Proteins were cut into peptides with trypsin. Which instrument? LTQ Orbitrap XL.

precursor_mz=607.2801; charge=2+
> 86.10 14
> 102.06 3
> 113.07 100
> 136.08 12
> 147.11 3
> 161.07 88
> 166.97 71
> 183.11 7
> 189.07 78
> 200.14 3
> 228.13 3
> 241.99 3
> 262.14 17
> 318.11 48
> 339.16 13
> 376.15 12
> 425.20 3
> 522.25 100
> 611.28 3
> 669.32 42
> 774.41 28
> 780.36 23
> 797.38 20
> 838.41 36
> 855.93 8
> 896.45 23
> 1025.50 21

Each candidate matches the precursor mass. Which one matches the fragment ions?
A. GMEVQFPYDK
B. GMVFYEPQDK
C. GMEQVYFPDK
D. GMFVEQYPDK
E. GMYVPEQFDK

Chosen: A (GMEVQFPYDK).

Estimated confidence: very high
Peak assignments: 102.06 -> immonium E, 136.08 -> immonium Y, 147.11 -> y1, 161.07 -> a2, 189.07 -> b2, 200.14 -> internal VQ-CO, 228.13 -> internal VQ, 262.14 -> y2, 318.11 -> b3, 376.15 -> internal PYD, 425.20 -> y3, 522.25 -> y4, 669.32 -> y5, 780.36 -> y6-NH3, 797.38 -> y6, 896.45 -> y7, 1025.50 -> y8